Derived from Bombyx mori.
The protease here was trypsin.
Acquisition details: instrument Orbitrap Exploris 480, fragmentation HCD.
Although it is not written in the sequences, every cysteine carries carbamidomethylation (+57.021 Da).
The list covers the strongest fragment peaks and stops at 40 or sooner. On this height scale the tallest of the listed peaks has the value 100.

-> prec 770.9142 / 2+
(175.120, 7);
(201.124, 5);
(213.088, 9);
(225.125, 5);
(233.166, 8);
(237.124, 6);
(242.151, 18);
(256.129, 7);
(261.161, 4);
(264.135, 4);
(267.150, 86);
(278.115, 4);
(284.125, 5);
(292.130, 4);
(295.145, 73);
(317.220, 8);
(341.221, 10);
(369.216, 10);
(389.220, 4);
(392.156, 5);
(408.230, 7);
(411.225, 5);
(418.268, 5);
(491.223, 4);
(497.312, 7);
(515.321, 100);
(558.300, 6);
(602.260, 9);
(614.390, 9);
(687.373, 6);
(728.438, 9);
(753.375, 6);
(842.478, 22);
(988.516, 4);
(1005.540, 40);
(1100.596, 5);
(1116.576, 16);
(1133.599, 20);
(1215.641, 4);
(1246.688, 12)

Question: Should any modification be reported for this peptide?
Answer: No modification to report.

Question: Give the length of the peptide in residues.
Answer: It contains 13 residues.

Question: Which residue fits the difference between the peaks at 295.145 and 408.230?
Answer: The residue matching the gap of 113.085 is leucine or isoleucine (L/I), residue mass 113.084.

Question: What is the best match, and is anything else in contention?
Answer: FFIQYNNVPTGIK [0.99]

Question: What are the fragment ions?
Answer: 317.220 (y3+), 418.268 (y4+), 515.321 (y5+), 614.390 (y6+), 728.438 (y7+), 842.478 (y8+), 1005.540 (y9+), 1133.599 (y10+), 1246.688 (y11+), 295.145 (b2+), 408.230 (b3+), 497.312 (y5-H2O+), 988.516 (y9-NH3+), 1116.576 (y10-NH3+), 558.300 (y10-H2O++), 267.150 (a2+), 233.166 (internal FI-CO), 242.151 (internal IQ), 256.129 (internal PTG), 261.161 (internal FI), 264.135 (internal QY-CO), 278.115 (internal YN), 292.130 (internal QY), 369.216 (internal PTGI), 389.220 (internal FIQ), 392.156 (internal YNN)

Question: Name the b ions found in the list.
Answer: b2 and b3.